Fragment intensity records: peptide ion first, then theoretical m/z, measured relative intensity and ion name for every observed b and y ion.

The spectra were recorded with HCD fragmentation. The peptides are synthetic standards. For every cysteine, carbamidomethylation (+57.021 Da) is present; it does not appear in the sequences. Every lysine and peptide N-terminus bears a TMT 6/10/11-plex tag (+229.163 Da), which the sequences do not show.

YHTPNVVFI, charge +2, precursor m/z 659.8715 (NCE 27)
279.170/150 "y2"
378.239/20 "y3"
421.722/150 "b5^2+"
471.256/1000 "b6^2+"
520.790/900 "b7^2+"
530.292/30 "b2"
594.324/280 "b8^2+"
631.340/90 "b3"
688.403/20 "y6"
842.436/10 "b5"
941.504/70 "b6"
1040.573/100 "b7"

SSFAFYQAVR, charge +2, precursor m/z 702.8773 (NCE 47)
175.119/860 "y1"
274.187/100 "y2"
317.202/270 "b1"
345.224/90 "y3"
404.234/360 "b2"
473.283/50 "y4"
551.303/640 "b3"
622.340/1000 "b4"
636.346/50 "y5"
769.408/420 "b5"
783.415/30 "y6"
854.452/30 "y7"
932.472/50 "b6"
1001.520/20 "y8"
1060.530/10 "b7"
1088.552/10 "y9"
1230.636/20 "b9"

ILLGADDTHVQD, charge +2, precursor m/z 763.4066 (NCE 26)
262.103/60 "y2"
343.254/50 "b1"
361.172/50 "y3"
456.338/60 "b2"
498.231/60 "y4"
569.422/70 "b3"
583.324/1000 "b9^2+"
599.278/200 "y5"
632.859/870 "b10^2+"
696.888/710 "b11^2+"
714.305/40 "y6"
812.508/90 "b6"
927.535/430 "b7"
957.391/60 "y9"
1028.583/440 "b8"
1070.475/40 "y10"
1165.641/170 "b9"
1183.559/60 "y11"
1264.710/100 "b10"

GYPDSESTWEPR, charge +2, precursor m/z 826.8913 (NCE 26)
175.119/46 "y1"
272.172/1000 "y2"
287.192/92 "b1"
401.214/31 "y3"
450.255/431 "b2"
587.294/31 "y4"
662.335/477 "b4"
683.799/15 "y11^2+"
688.341/15 "y5"
749.367/15 "b5"
775.373/154 "y6"
878.409/123 "b6"
991.448/461 "y8"
1066.489/92 "b8"
1203.528/369 "y10"
1252.568/77 "b9"
1366.591/46 "y11"
1381.611/662 "b10"

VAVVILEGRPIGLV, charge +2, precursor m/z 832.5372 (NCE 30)
329.239/830 "b1"
400.276/520 "b2"
498.329/320 "y5"
499.344/1000 "b3"
583.877/570 "b9^2+"
598.413/550 "b4"
717.456/370 "b12^2+"
773.998/680 "b13^2+"
824.581/230 "b6"
840.494/180 "y8"
1066.662/500 "y10"
1165.730/490 "y11"
1166.746/270 "b9"
1264.799/280 "y12"
1335.836/560 "y13"

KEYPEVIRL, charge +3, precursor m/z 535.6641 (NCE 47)
132.102/30 "y1"
288.203/110 "y2"
294.218/120 "b1^2+"
358.739/640 "b2^2+"
401.287/40 "y3"
440.271/560 "b3^2+"
488.797/130 "b4^2+"
500.355/140 "y4"
553.318/1000 "b5^2+"
587.428/60 "b1"
602.853/80 "b6^2+"
629.398/60 "y5"
659.395/50 "b7^2+"
716.471/40 "b2"
726.451/220 "y6"
879.534/50 "b3"
889.514/100 "y7"
1018.557/50 "y8"
1105.629/50 "b5"

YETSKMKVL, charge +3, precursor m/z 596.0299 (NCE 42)
231.170/440 "y2"
393.234/1000 "b1"
522.276/990 "b2"
534.310/430 "b5^2+"
538.867/100 "y5^2+"
582.383/260 "y6^2+"
588.428/590 "y3"
599.831/400 "b6^2+"
623.324/380 "b3"
632.907/570 "y7^2+"
697.428/500 "y8^2+"
710.356/240 "b4"
719.469/490 "y4"
778.460/110 "b7^2+"

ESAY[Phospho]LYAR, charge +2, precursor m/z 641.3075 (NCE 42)
175.119/1000 "y1"
246.156/320 "y2"
359.213/390 "b1"
409.219/110 "y3"
446.245/200 "b2"
517.282/600 "b3"
522.303/70 "y4"
760.312/630 "b4"
765.333/40 "y5"
836.370/60 "y6"
873.396/300 "b5"
923.402/140 "y7"
1036.459/70 "b6"

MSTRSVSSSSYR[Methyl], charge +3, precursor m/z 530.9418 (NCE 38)
189.135/1000 "y1"
352.198/170 "y2"
353.199/360 "b4^2+"
361.211/150 "b1"
396.715/110 "b5^2+"
439.230/120 "y3"
446.250/80 "b6^2+"
448.243/170 "b2"
489.766/80 "b7^2+"
526.262/430 "y4"
549.290/190 "b3"
576.798/180 "b9^2+"
613.294/390 "y5"
615.807/620 "y11^2+"
620.314/340 "b10^2+"
700.326/920 "y6"
701.845/130 "b11^2+"
799.394/160 "y7"
886.427/270 "y8"

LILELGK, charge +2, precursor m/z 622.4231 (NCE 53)
343.254/1000 "b1"
376.276/110 "y1"
433.297/200 "y2"
456.338/410 "b2"
546.381/110 "y3"
569.422/160 "b3"
675.424/40 "y4"
698.465/110 "b4"
788.508/30 "y5"

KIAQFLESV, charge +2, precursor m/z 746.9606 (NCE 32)
118.086/30 "y1"
205.118/60 "y2"
334.161/20 "y3"
450.308/230 "b4^2+"
523.842/510 "b5^2+"
580.384/590 "b6^2+"
587.428/30 "b1"
644.905/1000 "b7^2+"
688.421/410 "b8^2+"
700.512/30 "b2"
771.549/50 "b3"
899.608/60 "b4"
1046.676/50 "b5"
1159.760/40 "b6"
1288.803/30 "b7"

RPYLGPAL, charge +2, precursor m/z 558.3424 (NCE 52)
132.102/322 "y1"
203.139/278 "y2"
300.192/411 "y3"
357.213/167 "y4"
380.239/156 "b4^2+"
386.271/1000 "b1"
408.750/344 "b5^2+"
457.276/100 "b6^2+"
483.324/244 "b2"
492.795/33 "b7^2+"
646.387/422 "b3"
759.471/178 "b4"
816.493/300 "b5"

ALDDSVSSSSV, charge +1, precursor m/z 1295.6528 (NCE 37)
205.118/10 "y2"
301.207/510 "b1"
414.291/220 "b2"
529.318/490 "b3"
644.345/1000 "b4"
731.377/530 "b5"
830.446/180 "b6"
917.478/100 "b7"
1004.510/40 "b8"
1091.542/20 "b9"
1178.574/10 "b10"

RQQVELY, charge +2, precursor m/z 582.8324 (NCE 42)
182.081/240 "y1"
295.165/110 "y2"
371.232/170 "b4^2+"
386.271/100 "b1"
435.753/1000 "b5^2+"
492.295/100 "b6^2+"
514.330/180 "b2"
642.388/120 "b3"
741.457/60 "b4"
870.500/220 "b5"
983.584/10 "b6"